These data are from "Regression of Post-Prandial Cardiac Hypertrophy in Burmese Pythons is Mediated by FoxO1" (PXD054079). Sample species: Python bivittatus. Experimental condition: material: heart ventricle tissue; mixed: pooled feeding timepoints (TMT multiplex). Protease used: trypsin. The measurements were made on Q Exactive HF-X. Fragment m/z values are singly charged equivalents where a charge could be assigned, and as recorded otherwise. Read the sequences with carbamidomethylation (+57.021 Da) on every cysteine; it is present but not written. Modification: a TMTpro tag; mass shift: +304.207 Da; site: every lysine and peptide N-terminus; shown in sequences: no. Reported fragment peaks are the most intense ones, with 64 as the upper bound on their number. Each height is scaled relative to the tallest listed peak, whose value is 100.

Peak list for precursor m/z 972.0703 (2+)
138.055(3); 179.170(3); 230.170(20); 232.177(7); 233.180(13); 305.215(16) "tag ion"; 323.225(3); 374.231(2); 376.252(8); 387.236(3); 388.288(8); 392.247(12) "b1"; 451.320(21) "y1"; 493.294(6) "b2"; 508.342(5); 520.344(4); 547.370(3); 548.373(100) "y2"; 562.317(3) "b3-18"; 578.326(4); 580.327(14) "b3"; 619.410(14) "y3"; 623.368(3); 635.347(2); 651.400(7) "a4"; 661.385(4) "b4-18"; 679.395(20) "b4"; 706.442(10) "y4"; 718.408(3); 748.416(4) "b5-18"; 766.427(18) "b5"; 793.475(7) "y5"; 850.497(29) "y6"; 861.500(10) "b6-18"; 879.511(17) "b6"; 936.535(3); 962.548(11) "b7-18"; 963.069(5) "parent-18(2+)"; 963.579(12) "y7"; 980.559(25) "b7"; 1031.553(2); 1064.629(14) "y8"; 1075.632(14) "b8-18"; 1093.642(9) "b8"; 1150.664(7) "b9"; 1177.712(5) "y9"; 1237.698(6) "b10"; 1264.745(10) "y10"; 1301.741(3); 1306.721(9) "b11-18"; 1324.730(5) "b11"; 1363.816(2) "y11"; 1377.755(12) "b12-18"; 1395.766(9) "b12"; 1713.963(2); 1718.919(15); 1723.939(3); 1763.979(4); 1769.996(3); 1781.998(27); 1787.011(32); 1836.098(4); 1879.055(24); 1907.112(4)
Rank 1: STSVSLTIGSSAPK
Probability: 0.99
Chemical formula: C72[13C]14H149N17[15N]4O28
Calculated mass: 1942.1232 Da
Species: Python bivittatus
Neutral mass: 1942.126 Da
Order not shown by the fragments: none